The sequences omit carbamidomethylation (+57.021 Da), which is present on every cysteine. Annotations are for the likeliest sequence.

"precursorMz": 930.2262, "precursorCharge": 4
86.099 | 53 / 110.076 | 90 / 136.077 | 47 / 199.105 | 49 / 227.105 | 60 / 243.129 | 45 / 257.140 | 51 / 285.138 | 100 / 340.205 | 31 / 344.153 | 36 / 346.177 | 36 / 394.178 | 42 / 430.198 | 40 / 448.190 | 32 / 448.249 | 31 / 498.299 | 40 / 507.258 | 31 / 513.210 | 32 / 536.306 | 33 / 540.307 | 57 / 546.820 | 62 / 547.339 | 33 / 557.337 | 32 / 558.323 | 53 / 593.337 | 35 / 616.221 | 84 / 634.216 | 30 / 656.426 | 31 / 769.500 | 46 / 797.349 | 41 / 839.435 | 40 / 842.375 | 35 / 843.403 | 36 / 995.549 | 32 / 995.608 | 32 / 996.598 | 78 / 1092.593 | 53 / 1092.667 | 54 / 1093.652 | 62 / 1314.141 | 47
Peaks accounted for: 557.337 (y5) | 769.500 (y7 +IV) | 995.608 (y9 +PE) | 498.299 (y9^2+) | 546.820 (y10^2+ +P) | 540.307 (y14^3+) | 285.138 (b2 +HF) | 448.190 (b3 +Y) | 797.349 (b5 +WY) | 257.140 (a2) | 513.210 (internal YWY) | 536.306 (internal PPEIV) | 86.099 (L/I immonium) | 136.077 (Y immonium)
Likeliest peptide: HFYWYLTNEGIQYLRDYLHLPPEIVPATLR
Est. probability: 90%
Modified residues: none
Chemical formula: C178H257N43O45
Cleavages seen: 8 of 29
Protein: Small ribosomal subunit protein eS10 (RPS10, P46783)
Position in protein: 66-95
Protein's organism: Homo sapiens
Observed mass: 3716.876 Da

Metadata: Biological source: Homo sapiens. Sample conditions: material: induced pluripotent stem cells; strain: 32R1-P32. The proteins underwent trypsin digestion. Mass spectrometer: TripleTOF 5600.